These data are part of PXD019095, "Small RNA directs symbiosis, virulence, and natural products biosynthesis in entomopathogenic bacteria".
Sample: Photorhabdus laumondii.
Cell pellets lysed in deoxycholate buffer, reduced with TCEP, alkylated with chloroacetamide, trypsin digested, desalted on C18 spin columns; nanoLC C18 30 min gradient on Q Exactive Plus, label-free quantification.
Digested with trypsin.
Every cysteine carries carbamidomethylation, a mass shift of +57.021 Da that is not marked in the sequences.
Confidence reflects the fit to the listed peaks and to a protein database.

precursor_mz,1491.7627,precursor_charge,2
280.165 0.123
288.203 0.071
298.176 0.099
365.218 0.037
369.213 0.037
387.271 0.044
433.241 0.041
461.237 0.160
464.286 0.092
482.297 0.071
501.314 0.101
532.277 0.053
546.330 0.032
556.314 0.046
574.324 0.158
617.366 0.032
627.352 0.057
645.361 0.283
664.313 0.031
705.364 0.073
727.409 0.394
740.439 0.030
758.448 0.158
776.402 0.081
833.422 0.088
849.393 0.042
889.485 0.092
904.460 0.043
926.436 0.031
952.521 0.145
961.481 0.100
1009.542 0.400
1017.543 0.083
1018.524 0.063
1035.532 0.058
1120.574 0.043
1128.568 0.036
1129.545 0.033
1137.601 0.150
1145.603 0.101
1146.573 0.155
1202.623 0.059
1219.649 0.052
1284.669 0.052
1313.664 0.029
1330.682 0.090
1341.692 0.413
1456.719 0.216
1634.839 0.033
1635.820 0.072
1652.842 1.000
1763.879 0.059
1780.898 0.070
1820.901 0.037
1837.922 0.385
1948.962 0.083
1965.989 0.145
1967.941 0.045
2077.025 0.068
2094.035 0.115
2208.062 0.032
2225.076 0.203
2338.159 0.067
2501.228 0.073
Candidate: AIPTVYIMQQGQPVDGFQGPQPENVIR [secure]
Molecular formula: C133H208N36O40S
Theoretical neutral mass: 2981.5069 Da
Mass error: +1.3 ppm
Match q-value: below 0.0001
From protein: Tetratricopeptide repeat protein (GPY51_11315, A0A6L9JMS0)
Position in protein: 78-104
Organism: Photorhabdus laumondii
Precursor neutral mass: 2981.511 Da
Stretches of unproven order: A1-V5, P13-V14, P20-Q21, P22-E23, I26-R27
Explained peaks:
y15 1652.842
y12 1341.692
y9 1009.542
y6 727.409
y17 1837.922
b6 645.361
y13 1456.719
y20 2225.076
int(PTVY) 461.237
b7 758.448
int(PTVYI) 574.324
y10 1137.601
y8 952.521
y18 1965.989
int(PTV-H2O) 280.165
y19 2094.035
y4 501.314
b10 1145.603
int(PTV) 298.176
b8 889.485
b5-H2O 464.286
b12 1330.682
b9 1017.543
y18-NH3 1948.962
int(PTVYIM) 705.364
y22 2501.228
y15-NH3 1635.820
y2 288.203
b5 482.297
y16 1780.898
y19-NH3 2077.025
y21 2338.159
y16-NH3 1763.879
b11 1202.623
b6-H2O 627.352
y11 1284.669
y3 387.271
y10-NH3 1120.574
y17-NH3 1820.901
b4-H2O 365.218
b10-NH3 1128.568
y15-H2O 1634.839
a6 617.366
y20-NH3 2208.062
b7-H2O 740.439
b12-NH3 1313.664